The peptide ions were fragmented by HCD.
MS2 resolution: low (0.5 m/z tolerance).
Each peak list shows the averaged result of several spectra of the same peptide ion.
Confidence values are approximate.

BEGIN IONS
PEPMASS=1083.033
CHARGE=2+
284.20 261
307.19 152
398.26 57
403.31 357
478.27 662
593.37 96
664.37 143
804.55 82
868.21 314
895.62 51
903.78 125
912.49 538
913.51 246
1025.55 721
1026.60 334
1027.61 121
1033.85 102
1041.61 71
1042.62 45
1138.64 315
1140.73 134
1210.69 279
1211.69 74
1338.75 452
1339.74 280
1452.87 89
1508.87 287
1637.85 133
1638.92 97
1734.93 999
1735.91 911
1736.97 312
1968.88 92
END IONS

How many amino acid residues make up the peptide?
Residues: 20.

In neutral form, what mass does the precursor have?
By the relation M = (m/z − 1.00728) × 2, M is 2164.051 Da.

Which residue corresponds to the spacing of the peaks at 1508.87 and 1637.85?
The residue matching the gap of 128.98 is glutamate (E), residue mass 129.04.

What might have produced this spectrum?
VPYAPEGLEAIIFTADGDMR
Estimated probability: 99%

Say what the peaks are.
{"478.27": "y4", "593.37": "y5", "664.37": "y6", "912.49": "y8", "1025.55": "y9", "1138.64": "y10", "1338.75": "y12", "1508.87": "y14", "1637.85": "y15", "1734.93": "y16", "868.21": "y16 2+", "903.78": "y17 2+", "1968.88": "y18", "1033.85": "y19 2+", "1027.61": "b10", "1140.73": "b11", "403.31": "a4 or y3-H2O", "913.51": "y8 iso1", "1026.60": "y9 iso1", "1339.74": "y12 iso1", "1638.92": "y15 iso1", "1735.91": "y16 iso1"}

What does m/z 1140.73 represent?
m/z 1140.73, ion b11, the first 11 residues (VPYAPEGLEAI), charge 1+.

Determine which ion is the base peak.
m/z 1734.93, ion y16, the last 16 residues (PEGLEAIIFTADGDMR), charge 1+.